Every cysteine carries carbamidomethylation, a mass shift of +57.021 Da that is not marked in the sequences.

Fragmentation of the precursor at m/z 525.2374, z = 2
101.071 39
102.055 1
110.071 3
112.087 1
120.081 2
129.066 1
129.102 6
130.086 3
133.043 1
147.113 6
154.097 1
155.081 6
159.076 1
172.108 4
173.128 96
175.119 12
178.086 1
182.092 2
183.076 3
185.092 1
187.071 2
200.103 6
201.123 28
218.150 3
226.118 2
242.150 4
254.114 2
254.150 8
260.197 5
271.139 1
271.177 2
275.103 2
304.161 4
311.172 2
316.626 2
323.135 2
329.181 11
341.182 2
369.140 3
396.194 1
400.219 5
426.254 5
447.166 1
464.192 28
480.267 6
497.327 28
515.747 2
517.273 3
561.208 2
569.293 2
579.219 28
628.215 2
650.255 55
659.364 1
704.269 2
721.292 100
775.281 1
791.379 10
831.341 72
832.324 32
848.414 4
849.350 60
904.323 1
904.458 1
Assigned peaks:
175.119: y1
304.161: y2
464.192: y3
579.219: y4
650.255: y5
721.292: y6
849.350: y7
201.123: b2
329.181: b3
400.219: b4
447.166: y3-NH3
561.208: y4-H2O
316.626: y5-H2O++
704.269: y6-NH3
831.341: y7-H2O
832.324: y7-NH3
311.172: b3-H2O
173.128: a2
159.076: internal-AD-CO
172.108: internal-QA-CO
187.071: internal-AD
200.103: internal-QA
242.150: internal-LQ
271.139: internal-QAA
101.071: Q immonium
102.055: E immonium
112.087: R-NH3 immonium
133.043: C(cam) immonium
Potential peptides:
1. SLQAADCER - 99%
Modified residues: only the fixed ones; Elemental formula: C40H68N14O17S; Calculated monoisotopic mass: 1048.4608 Da; Precursor mass error: -0.5 ppm; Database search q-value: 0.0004; Measured neutral mass: 1048.460 Da

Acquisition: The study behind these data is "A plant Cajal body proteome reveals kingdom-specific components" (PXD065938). The sample was taken from Nicotiana benthamiana. Experimental condition: material: leaf nuclear fractions and isolated Cajal bodies; extract: fluorescence-activated sorted nuclei and particles, crosslink reversed; method: label-free, Orbitrap Exploris 480, top20 HCD; pooled peak list. The peptides result from digestion with trypsin. Fragment m/z values are singly charged equivalents where a charge could be assigned, and as recorded otherwise.